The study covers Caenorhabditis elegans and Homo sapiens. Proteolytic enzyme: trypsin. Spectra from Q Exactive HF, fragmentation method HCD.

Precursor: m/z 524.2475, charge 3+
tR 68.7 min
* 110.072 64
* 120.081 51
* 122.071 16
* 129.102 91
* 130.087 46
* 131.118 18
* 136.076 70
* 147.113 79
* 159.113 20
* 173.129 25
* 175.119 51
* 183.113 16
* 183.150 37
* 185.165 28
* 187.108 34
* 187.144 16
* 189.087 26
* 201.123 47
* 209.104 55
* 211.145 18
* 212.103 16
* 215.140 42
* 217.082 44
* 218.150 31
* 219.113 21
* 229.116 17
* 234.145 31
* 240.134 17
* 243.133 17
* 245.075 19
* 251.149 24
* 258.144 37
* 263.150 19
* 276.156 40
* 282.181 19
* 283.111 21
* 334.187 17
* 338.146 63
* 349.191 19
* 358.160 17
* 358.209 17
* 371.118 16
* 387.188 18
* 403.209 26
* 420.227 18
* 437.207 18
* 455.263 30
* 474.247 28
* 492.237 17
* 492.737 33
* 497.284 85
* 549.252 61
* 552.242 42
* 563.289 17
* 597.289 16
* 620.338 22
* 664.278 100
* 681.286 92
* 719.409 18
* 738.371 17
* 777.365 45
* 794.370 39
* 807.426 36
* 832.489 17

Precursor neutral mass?
1569.721 Da, from (m/z − 1.00728) × 3.

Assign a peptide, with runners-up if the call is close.
#1 AHEVDELLDGSEEK (confidence 99%)

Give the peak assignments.
147.113,y1
276.156,y2
549.252,y5
664.278,y6
777.365,y7
209.104,b2
338.146,b3
219.113,b4++
552.242,b5
681.286,b6
794.370,b7
129.102,y1-H2O
130.087,y1-NH3
258.144,y2-H2O
387.188,y3-H2O
358.160,int. DEL
110.072,immonium H

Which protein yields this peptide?
SWI/SNF Subunit INI1 DNA binding domain-containing protein (snfc-5, Q21831, Caenorhabditis elegans), residues 84 to 97.

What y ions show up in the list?
y1, y2, y5, y6 and y7.

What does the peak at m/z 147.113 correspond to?
m/z 147.113 corresponds to y1, i.e. the last residue (K), charge 1+.